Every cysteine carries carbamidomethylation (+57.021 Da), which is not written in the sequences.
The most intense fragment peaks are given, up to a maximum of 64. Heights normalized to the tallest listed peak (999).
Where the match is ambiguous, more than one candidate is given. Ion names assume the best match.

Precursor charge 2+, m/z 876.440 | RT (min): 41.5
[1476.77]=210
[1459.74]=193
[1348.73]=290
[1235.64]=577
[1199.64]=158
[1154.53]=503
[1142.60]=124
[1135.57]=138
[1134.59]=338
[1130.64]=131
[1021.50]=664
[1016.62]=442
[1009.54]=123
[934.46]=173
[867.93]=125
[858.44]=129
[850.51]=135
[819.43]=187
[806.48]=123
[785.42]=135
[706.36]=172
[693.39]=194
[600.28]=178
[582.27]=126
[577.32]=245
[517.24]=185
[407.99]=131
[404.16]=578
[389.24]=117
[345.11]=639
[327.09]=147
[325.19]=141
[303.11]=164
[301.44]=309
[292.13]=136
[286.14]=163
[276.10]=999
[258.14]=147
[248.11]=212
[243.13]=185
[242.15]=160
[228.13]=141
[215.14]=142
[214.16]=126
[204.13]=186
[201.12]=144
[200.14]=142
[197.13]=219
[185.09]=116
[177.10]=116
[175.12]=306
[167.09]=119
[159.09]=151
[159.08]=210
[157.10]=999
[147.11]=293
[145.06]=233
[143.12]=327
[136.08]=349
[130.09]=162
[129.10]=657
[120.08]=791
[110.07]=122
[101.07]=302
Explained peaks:
  147.11 y1 +K
  389.24 y3 +LE
  577.32 y5 +ST
  706.36 y6 +E
  819.43 y7 +L
  934.46 y8 +D
  1021.50 y9 +S
  1134.59 y10 +I
  1235.64 y11 +T
  1348.73 y12 +L
  1476.77 y13 +Q
  145.06 b1 +[+43.0058]-T
  276.10 b2 +M
  404.16 b3 +Q
  517.24 b4 +L
  129.10 y1-H2O
  130.09 y1-NH3
  258.14 y2-H2O
  1459.74 y13-NH3
  600.28 b5-H2O
  248.11 a2
  867.93 p-NH3++
  101.07 Imm-Q
Possible peptides:
1. [+43.0058]-TMQLTISDLESTLEK (moderate)

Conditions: Biological source: Equus caballus. The proteins underwent trypsin digestion. Instrument: Q Exactive HF (fragmentation by HCD).